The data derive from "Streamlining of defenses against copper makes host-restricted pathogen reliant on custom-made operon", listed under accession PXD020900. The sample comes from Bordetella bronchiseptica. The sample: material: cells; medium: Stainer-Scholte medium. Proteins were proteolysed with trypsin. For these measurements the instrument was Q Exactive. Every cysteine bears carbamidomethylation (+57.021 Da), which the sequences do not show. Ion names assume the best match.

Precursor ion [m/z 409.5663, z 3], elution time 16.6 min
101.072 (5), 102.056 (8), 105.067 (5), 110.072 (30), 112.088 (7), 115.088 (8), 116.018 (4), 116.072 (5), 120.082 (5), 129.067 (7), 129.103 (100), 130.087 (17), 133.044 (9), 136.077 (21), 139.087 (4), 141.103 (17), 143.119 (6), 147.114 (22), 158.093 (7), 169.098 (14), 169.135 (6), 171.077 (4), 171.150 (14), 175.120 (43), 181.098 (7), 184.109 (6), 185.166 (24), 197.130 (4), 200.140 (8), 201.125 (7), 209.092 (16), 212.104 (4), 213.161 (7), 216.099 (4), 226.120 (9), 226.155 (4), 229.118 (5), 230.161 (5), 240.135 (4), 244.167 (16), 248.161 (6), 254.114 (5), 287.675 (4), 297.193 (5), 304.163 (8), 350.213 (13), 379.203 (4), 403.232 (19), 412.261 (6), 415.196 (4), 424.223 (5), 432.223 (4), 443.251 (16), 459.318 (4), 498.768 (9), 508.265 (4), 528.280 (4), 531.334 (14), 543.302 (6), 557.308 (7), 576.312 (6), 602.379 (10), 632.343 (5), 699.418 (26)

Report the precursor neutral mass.
The expression (m/z − 1.00728) × 3 evaluates to 1225.677 Da.

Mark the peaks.
- y1 +R, 175.120
- y2 +E, 304.163
- y3 +V, 403.232
- y6 +PAK, 699.418
- y6++, 350.213
- b4, 415.196
- b5 +I, 528.280
- y1-NH3, 158.093
- b2-NH3, 226.120
- b3-NH3++, 171.077
- internal-PAK, 297.193
- E immonium, 102.056
- R-NH3 immonium, 112.088

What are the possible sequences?
#1 NKDGIPAKVER, probability 98%

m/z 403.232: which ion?
m/z 403.232 represents y3, namely the last 3 residues (VER), charge 1+.

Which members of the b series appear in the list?
b4 and b5.

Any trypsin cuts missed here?
Count: 2. Location: after K2 and K8.